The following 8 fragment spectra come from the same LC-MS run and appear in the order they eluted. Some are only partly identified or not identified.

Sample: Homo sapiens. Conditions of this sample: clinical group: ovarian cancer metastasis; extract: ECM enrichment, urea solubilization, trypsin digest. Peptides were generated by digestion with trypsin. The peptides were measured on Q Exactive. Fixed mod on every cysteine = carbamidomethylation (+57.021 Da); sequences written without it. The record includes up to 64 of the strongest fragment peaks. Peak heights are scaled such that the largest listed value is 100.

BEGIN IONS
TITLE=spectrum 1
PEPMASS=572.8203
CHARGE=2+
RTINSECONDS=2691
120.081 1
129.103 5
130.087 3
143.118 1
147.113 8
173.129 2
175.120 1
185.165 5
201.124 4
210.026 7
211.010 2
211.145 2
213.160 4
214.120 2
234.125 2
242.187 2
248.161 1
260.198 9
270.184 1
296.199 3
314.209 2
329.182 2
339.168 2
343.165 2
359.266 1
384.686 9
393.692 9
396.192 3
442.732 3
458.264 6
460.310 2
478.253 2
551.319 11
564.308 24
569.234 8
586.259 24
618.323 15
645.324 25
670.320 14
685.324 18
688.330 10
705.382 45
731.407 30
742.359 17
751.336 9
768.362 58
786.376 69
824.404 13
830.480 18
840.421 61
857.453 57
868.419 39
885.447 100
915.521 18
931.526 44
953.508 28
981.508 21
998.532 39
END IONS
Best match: [Carbamyl]-REQEVTVLK (35%)
Assigned peaks: b_7 = 885.447, b_6 = 786.376, b_6-H2O = 768.362, a_7 = 857.453, b_8 = 998.532, b_7-NH3 = 868.419, prec-NH3^2+ = 564.308, b_4 = 586.259, b_8-NH3 = 981.508, b_5 = 685.324, y_2 = 260.198, b_6^2+ = 393.692, b_6-H2O^2+ = 384.686, b_4-NH3 = 569.234, y_1 = 147.113, int(VL-CO) = 185.165, y_1-H2O = 129.103, int(VT) = 201.124, int(VL) = 213.160, y_1-NH3 = 130.087, int(TVL-H2O) = 296.199, int(VT-CO) = 173.129, y_2-H2O = 242.187, int(TVL) = 314.209, y_4 = 460.310, b_5^2+ = 343.165, y_3 = 359.266

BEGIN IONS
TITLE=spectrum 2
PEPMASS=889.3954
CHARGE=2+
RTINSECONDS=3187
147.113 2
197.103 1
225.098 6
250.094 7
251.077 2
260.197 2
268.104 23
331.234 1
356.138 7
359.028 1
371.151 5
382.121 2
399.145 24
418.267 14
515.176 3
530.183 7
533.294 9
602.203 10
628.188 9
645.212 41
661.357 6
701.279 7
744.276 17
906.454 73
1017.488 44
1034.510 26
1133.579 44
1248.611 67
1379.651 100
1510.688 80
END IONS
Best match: [Carbamyl]-SHMMDVQGSTQDSAIK (90%)
Precursor mass error: -0.5 ppm | Backbone bonds with an ion: 12 of 15
Assigned peaks: y_13 = 1379.651, y_14 = 1510.688, y_9 = 906.454, y_12 = 1248.611, y_10-NH3 = 1017.488, y_11 = 1133.579, b_5 = 645.212, y_10 = 1034.510, b_3 = 399.145, b_2 = 268.104, b_6 = 744.276, y_4 = 418.267, y_5 = 533.294, b_4 = 530.183, b_2-H2O = 250.094, y_6 = 661.357, a_3 = 371.151, int(HMMD) = 515.176, y_2 = 260.197, y_1 = 147.113, y_3 = 331.234

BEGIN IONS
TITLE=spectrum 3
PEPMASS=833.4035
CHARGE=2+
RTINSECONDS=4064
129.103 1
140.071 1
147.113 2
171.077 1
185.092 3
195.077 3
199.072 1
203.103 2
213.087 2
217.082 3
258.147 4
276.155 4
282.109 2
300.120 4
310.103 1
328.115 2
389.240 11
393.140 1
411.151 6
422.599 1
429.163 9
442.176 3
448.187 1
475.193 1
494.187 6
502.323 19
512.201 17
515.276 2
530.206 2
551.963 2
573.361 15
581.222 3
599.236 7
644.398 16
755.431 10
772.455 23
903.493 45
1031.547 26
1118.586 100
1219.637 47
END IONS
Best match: ETN[Deamidated]TTSQMQAALLEK (90%)
Precursor mass error: -0.2 ppm | Backbone bonds with an ion: 11 of 14
Assigned peaks: y_10 = 1118.586, y_11 = 1219.637, y_8 = 903.493, y_9 = 1031.547, y_7 = 772.455, y_4 = 502.323, y_6 = 644.398, y_5 = 573.361, y_3 = 389.240, y_7-NH3 = 755.431, b_4-H2O = 429.163, y_2 = 276.155, y_2-H2O = 258.147, int(TN[Deamidated]) = 217.082, b_5-H2O = 530.206, b_3-H2O = 328.115, a_2 = 203.103, b_2-H2O = 213.087, y_1 = 147.113, int(SQMQ) = 475.193, int(TSQM) = 448.187, y_1-H2O = 129.103, int(TN[Deamidated]-H2O) = 199.072

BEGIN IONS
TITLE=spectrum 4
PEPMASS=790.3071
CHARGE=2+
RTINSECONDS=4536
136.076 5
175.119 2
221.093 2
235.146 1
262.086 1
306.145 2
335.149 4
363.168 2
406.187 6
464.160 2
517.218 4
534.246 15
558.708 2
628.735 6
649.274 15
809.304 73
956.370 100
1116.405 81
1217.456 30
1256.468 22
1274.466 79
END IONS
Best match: [Carbamyl]-VYGTCFCDQACR (85%)
Precursor mass error: -1.1 ppm | Backbone bonds with an ion: 10 of 11
Assigned peaks: y_7 = 956.370, y_8 = 1116.405, y_10 = 1274.466, y_6 = 809.304, y_9 = 1217.456, y_10-H2O = 1256.468, y_4 = 534.246, y_5 = 649.274, y_3 = 406.187, y_10-H2O^2+ = 628.735, immonium Y = 136.076, y_2 = 335.149, y_4-NH3 = 517.218, b_2 = 306.145, y_8^2+ = 558.708, y_1 = 175.119, b_3 = 363.168, int(YG) = 221.093, int(TC) = 262.086

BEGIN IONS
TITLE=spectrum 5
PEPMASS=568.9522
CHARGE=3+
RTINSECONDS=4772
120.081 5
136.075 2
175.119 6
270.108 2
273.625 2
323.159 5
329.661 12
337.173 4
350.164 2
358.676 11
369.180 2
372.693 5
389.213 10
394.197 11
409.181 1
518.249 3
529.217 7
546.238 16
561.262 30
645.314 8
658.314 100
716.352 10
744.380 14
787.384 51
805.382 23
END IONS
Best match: [Carbamyl]-HLDHVAALFPGDVDR (85%)
Precursor mass error: -1.9 ppm | Backbone bonds with an ion: 10 of 14
Assigned peaks: y_6 = 658.314, b_7 = 787.384, y_5 = 561.262, y_7 = 805.382, b_4 = 546.238, y_6^2+ = 329.661, b_6^2+ = 358.676, b_7^2+ = 394.197, y_3 = 389.213, b_6 = 716.352, b_5 = 645.314, y_1 = 175.119, b_5^2+ = 323.159, immonium F = 120.081, a_4 = 518.249, int(PGD) = 270.108, b_4^2+ = 273.625, b_3 = 409.181

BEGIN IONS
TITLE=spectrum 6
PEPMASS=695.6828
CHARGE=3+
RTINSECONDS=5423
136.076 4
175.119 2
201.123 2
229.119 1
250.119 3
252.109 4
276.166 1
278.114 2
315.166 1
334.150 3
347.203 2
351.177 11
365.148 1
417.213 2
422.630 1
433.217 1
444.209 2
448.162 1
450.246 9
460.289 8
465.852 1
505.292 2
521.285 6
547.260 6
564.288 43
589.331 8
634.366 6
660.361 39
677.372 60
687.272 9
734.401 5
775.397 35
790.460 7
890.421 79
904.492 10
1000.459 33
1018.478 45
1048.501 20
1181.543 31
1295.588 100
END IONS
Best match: [Carbamyl]-HAVVNLINYQDDAELATR (85%)
Precursor mass error: -1.0 ppm | Backbone bonds with an ion: 16 of 17
Assigned peaks: y_11 = 1295.588, y_8 = 890.421, b_6 = 677.372, y_9 = 1018.478, b_5 = 564.288, y_6 = 660.361, y_7 = 775.397, y_9-H2O = 1000.459, y_10 = 1181.543, b_3 = 351.177, b_8 = 904.492, b_4 = 450.246, y_4 = 460.289, y_5 = 589.331, b_7 = 790.460, b_5-NH3 = 547.260, b_2 = 252.109, immonium Y = 136.076, int(NY-CO) = 250.119, int(NY) = 278.114, y_3 = 347.203, y_1 = 175.119, y_2 = 276.166

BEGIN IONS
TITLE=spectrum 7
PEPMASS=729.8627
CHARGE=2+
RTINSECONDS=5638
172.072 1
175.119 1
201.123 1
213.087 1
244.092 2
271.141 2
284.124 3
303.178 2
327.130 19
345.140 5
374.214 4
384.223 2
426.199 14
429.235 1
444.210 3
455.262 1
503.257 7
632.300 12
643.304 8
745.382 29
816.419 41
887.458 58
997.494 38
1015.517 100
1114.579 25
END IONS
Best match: [Carbamyl]-AETVQAALEEAQR (85%)
Precursor mass error: -0.1 ppm | Backbone bonds with an ion: 11 of 12
Assigned peaks: y_9 = 1015.517, y_8 = 887.458, y_7 = 816.419, y_6 = 745.382, y_10 = 1114.579, b_3-H2O = 327.130, b_4-H2O = 426.199, y_5 = 632.300, b_6 = 643.304, y_4 = 503.257, b_3 = 345.140, y_3 = 374.214, b_4 = 444.210, int(QAA) = 271.141, b_2 = 244.092, y_2 = 303.178, int(QAAL) = 384.223, y_1 = 175.119, int(TV) = 201.123

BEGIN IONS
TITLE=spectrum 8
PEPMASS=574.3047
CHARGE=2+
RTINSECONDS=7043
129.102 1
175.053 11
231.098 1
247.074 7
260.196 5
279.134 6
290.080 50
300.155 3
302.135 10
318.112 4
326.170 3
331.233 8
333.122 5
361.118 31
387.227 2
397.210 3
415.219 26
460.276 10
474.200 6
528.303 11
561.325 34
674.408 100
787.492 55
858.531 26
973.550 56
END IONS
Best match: [Carbamyl]-MDAILTEAIK (90%)
Precursor mass error: -0.5 ppm | Backbone bonds with an ion: 8 of 9
Assigned peaks: y_6 = 674.408, y_9 = 973.550, y_7 = 787.492, b_2 = 290.080, y_5 = 561.325, b_3 = 361.118, int(LTEA) = 415.219, y_8 = 858.531, b_1 = 175.053, y_4 = 460.276, int(TEA) = 302.135, y_3 = 331.233, b_4 = 474.200, a_3 = 333.122, y_2 = 260.196, int(DAI) = 300.155, y_1-H2O = 129.102, int(TE) = 231.098